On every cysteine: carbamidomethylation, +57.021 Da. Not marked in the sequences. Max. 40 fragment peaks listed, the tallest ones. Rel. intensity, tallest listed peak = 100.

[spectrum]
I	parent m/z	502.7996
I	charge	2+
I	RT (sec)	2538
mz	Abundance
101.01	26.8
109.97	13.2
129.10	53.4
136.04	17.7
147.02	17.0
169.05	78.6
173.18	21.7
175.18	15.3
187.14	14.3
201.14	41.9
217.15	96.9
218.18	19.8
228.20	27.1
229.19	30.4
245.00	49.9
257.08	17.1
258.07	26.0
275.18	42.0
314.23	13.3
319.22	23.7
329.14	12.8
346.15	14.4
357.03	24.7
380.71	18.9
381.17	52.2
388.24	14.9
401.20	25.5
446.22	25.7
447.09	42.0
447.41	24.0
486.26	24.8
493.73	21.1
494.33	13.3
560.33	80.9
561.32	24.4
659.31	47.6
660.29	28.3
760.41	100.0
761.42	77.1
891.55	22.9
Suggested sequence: LMTVLKGSR
Probability correct: 99%
Calculated mass: 1003.5848 Da; Mass error: -0.2 ppm; From protein: Inter alpha-trypsin inhibitor, heavy chain 4 (Itih4, A6X935); Residues: 636-644
Annotation: 760.41 = y7, 217.15 = a2, 560.33 = y5, 381.17 = y7++, 245.00 = b2, 659.31 = y6, 447.09 = y4, 446.22 = y8++, 561.32 = y5 isotope, 319.22 = y3, 891.55 = y8, 493.73 = parent-H2O++, 175.18 = y1, 346.15 = b3

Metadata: This sample is of Mus musculus origin. The protein sample was treated with trypsin for digestion. Low-resolution MS/MS; allow 0.5 m/z on fragment masses.